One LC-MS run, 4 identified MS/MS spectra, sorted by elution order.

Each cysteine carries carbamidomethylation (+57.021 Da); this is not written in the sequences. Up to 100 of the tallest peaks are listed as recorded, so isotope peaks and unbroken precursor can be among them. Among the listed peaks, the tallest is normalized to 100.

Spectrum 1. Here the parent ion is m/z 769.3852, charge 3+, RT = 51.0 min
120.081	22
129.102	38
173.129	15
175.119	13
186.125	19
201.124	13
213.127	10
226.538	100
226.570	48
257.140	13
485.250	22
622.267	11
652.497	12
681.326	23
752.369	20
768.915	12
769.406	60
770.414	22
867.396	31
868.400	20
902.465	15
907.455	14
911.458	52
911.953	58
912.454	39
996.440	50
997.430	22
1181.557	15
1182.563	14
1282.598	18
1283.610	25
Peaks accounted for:
y1: 175.119
y6: 681.326
y7: 752.369
y8: 867.396
y9: 996.440
y11: 1181.557
y12: 1282.598
y17²⁺: 911.458
b2: 201.124
b4: 485.250
b8-H2O: 907.455
a2: 173.129
int GK: 186.125
Imm-F: 120.081
y8 iso1: 868.400
y17²⁺ iso1: 911.953
y17²⁺ iso2: 912.454
y11 iso1: 1182.563
y12 iso1: 1283.610
Candidate sequences:
  SLFHPETLVTGKEDAASNYAR | highly likely
Calculated monoisotopic mass: 2305.1339 Da
Backbone bonds with an ion: 9 of 20
Measured neutral mass: 2305.134 Da

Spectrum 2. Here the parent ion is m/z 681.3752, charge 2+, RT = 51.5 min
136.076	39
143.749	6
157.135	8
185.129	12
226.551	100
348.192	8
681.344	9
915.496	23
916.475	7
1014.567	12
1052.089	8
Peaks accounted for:
y9: 915.496
y10: 1014.567
b2: 185.129
b3: 348.192
a2: 157.135
Imm-Y: 136.076
Candidate sequences:
  LAYVNDNGAAIIK | highly likely
Calculated monoisotopic mass: 1360.7351 Da
Backbone bonds with an ion: 3 of 12
Measured neutral mass: 1360.736 Da

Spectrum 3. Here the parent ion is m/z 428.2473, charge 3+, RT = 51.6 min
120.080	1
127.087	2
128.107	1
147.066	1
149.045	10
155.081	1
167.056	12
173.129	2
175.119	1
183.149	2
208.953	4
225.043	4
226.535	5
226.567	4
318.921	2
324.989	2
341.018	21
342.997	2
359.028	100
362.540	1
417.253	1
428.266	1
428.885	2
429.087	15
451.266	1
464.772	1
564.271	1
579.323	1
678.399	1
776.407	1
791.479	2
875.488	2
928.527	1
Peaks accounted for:
y1: 175.119
y3: 451.266
y4: 579.323
y5: 678.399
y6: 791.479
y7: 928.527
y7²⁺: 464.772
b2: 155.081
a2: 127.087
Candidate sequences:
  GPSIHLVQYLR | highly likely
Calculated monoisotopic mass: 1281.7194 Da
Backbone bonds with an ion: 7 of 10
Protein: Xylose isomerase-like TIM barrel domain-containing protein (FOMPIDRAFT_1039998, S8EI03)
Measured neutral mass: 1281.720 Da

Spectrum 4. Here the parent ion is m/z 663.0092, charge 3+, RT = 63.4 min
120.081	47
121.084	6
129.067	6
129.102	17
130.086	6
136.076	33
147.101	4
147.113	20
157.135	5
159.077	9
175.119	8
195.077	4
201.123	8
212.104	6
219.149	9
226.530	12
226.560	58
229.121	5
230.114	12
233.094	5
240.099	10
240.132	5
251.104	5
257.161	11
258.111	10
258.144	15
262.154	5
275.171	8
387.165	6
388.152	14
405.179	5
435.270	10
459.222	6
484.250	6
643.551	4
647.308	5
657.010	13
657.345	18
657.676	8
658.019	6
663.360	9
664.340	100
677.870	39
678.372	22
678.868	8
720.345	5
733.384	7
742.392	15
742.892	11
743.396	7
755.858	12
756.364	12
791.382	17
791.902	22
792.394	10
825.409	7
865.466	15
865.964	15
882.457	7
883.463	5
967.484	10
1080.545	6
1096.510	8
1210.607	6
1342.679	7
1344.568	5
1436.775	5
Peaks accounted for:
y1: 147.113
y2: 275.171
y12²⁺: 677.870
y13²⁺: 742.392
y15²⁺: 865.466
b2: 258.111
b3: 405.179
y1-H2O: 129.102
y1-NH3: 130.086
y2-H2O: 257.161
y2-NH3: 258.144
y13-H2O²⁺: 733.384
b2-H2O: 240.099
b3-H2O: 387.165
b3-NH3: 388.152
b7-H2O: 825.409
b12-H2O²⁺: 720.345
b13-H2O²⁺: 755.858
b13-NH3²⁺: 756.364
b14-H2O²⁺: 791.382
a2: 230.114
precursor-H2O³⁺: 657.010
precursor-NH3³⁺: 657.345
Imm-F: 120.081
Imm-F iso1: 121.084
precursor-NH3³⁺ iso1: 657.676
y12²⁺ iso1: 678.372
y12²⁺ iso2: 678.868
y13²⁺ iso1: 742.892
y13²⁺ iso2: 743.396
y15²⁺ iso1: 865.964
Candidate sequences:
  QEFVEPLREEAEAAIQK | highly likely
Calculated monoisotopic mass: 1986.0058 Da
Backbone bonds with an ion: 6 of 16
Protein: Cytochrome P450 (FOMPIDRAFT_1038997, S8DM97)
Measured neutral mass: 1986.006 Da

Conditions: The sample originates from Fomitopsis pinicola. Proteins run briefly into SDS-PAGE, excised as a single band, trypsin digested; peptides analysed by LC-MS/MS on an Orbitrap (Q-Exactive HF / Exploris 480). Cleaved with trypsin. Instrument | Orbitrap Exploris 480.